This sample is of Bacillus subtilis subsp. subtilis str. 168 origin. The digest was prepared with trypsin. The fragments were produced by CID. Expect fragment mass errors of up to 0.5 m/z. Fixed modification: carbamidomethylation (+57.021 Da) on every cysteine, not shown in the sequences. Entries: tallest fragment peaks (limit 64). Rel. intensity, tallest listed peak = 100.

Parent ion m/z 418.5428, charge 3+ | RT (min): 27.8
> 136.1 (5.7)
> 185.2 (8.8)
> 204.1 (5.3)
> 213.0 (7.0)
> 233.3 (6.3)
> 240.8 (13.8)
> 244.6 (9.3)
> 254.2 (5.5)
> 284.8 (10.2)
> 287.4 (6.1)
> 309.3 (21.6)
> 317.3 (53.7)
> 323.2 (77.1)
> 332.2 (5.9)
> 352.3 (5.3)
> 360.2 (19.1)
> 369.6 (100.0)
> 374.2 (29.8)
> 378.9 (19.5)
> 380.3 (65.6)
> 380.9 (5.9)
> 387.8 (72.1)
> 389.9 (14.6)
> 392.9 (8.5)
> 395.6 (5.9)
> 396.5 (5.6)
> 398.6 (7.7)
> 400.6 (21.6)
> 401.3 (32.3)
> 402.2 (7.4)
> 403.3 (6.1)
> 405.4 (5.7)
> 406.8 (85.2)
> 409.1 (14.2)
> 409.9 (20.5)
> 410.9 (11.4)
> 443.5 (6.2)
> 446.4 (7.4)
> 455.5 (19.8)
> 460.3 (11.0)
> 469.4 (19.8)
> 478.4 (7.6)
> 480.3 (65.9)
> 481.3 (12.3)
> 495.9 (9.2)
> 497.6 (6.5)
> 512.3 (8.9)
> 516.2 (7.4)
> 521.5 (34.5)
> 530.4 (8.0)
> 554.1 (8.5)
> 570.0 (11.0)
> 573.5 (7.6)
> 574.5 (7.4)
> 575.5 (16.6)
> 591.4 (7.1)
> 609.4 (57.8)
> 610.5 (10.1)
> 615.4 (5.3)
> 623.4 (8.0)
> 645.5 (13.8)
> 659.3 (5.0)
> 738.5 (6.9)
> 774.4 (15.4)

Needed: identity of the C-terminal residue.
K (lysine).

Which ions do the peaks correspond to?
ion	m/z
Y immonium	136.1
b3^2 or a2	185.2
b2	213.0
y4^2	240.8
y3	317.3
b5^2	323.2
b3-NH3	352.3
y6^2	369.6
b6-H2O^2	378.9
y9^3	380.3
b6^2	387.8
b7-H2O^2	460.3
b7^2	469.4
y4	480.3
y4 iso1	481.3
y8-H2O^2	512.3
b4	516.2
y8^2	521.5
y9^2	570.0
y5	609.4
y5 iso1	610.5
b5	645.5
y6	738.5
b6	774.4

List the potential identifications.
  DPRFEEYGLK (99%)